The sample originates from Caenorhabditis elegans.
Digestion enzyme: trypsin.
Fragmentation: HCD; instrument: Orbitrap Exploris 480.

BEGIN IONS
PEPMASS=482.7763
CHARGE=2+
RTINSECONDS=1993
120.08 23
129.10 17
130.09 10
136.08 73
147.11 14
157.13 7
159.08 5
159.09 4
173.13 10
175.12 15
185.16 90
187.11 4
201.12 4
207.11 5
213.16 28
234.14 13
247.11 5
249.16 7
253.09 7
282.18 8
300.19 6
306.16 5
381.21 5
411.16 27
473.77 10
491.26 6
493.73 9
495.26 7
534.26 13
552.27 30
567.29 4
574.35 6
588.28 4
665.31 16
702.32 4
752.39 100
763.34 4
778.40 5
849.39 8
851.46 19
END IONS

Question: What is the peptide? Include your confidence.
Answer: IVSLGGGFSK (99%)

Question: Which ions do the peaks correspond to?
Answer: [(120.08, "imm F"), (129.10, "y1-H2O"), (130.09, "y1-NH3"), (147.11, "y1"), (173.13, "int SL-CO"), (185.16, "a2"), (187.11, "int VS"), (201.12, "int SL"), (213.16, "b2"), (234.14, "y2"), (282.18, "b3-H2O"), (300.19, "b3"), (381.21, "y3"), (473.77, "precursor-H2O^2"), (495.26, "y5"), (534.26, "y6-H2O"), (552.27, "y6"), (752.39, "y8"), (851.46, "y9")]

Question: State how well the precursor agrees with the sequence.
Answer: With a calculated m/z of 482.7767, the error comes to -0.9 ppm.